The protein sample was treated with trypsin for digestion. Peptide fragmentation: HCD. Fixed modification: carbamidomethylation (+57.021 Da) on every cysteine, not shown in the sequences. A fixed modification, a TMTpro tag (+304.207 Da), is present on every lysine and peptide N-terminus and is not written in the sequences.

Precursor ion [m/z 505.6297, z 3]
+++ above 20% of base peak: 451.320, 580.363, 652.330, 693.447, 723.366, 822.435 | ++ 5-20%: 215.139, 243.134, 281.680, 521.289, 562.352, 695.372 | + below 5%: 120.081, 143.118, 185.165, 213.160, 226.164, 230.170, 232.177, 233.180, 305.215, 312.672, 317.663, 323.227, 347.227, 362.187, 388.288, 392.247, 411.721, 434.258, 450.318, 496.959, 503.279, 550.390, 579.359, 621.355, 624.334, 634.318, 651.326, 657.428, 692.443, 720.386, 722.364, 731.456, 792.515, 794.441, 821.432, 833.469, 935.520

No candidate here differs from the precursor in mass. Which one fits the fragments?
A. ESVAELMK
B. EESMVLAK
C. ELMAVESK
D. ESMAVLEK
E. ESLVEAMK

D, i.e. ESMAVLEK. The b and y ions that match come to 4 for A, 3 for B, 3 for C, 12 for D and 4 for E.

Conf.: near certain, 99%
What each peak is: 185.165 -> int. VL-CO, 213.160 -> int. VL, 215.139 -> int. LE-CO, 226.164 -> y1++, 243.134 -> int. LE, 281.680 -> y2-H2O++, 305.215 -> intact tag, 347.227 -> y3++, 434.258 -> b1, 451.320 -> y1, 503.279 -> b2-H2O, 521.289 -> b2, 562.352 -> y2-H2O, 580.363 -> y2, 624.334 -> a3, 634.318 -> b3-H2O, 652.330 -> b3, 693.447 -> y3, 695.372 -> a4, 723.366 -> b4, 792.515 -> y4, 794.441 -> a5, 822.435 -> b5, 935.520 -> b6